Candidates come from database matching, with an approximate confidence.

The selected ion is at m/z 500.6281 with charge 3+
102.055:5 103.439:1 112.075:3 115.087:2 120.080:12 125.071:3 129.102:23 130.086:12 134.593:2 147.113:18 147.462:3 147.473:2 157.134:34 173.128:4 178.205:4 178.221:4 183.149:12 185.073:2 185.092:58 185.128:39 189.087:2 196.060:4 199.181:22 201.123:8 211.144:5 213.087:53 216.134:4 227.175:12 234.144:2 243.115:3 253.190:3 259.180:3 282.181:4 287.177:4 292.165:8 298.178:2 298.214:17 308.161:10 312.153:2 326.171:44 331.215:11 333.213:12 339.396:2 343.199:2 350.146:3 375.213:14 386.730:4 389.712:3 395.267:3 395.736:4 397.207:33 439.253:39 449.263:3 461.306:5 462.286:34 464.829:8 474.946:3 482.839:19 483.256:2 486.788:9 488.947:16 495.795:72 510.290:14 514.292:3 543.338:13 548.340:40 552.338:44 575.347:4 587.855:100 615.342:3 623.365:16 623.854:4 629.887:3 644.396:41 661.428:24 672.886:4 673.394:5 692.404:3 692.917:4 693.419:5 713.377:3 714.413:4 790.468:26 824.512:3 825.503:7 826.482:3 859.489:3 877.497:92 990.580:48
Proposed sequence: DPLAILSEISKSVK
Confidence: 99%
Modifications: none | Mass error: +1.2 ppm | Intensity explained: 83% | Neutral mass: 1498.862 Da | Order not fixed by the main ion series: S12-V13
Labelled peaks: y1 (147.113) | y3 (333.213) | y4 (461.306) | y5 (548.340) | y6 (661.428) | y6++ (331.215) | y7 (790.468) | y7++ (395.736) | y8 (877.497) | y8++ (439.253) | y9 (990.580) | y9++ (495.795) | y10++ (552.338) | y11++ (587.855) | y12++ (644.396) | y13++ (692.917) | y13+++ (462.286) | b2 (213.087) | b3 (326.171) | b4 (397.207) | b5 (510.290) | y1-H2O (129.102) | y1-NH3 (130.086) | y7-H2O++ (386.730) | y8-H2O (859.489) | y9-H2O++ (486.788) | b3-H2O (308.161) | a2 (185.092) | a3 (298.178) | internal LA-CO (157.134) | internal LS-CO (173.128) | internal PL-CO (183.149) | internal LA (185.128) | internal IL-CO (199.181) | internal LS (201.123) | internal PL (211.144) | internal SK (216.134) | internal IL (227.175) | internal PLA (282.181) | internal LAI (298.214) | internal PLAI (395.267) | imm(E) (102.055) | y13++ M+1 (693.419)

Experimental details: Which instrument and fragmentation? Orbitrap Fusion ETD and HCD. Sample: chemically synthesised peptides.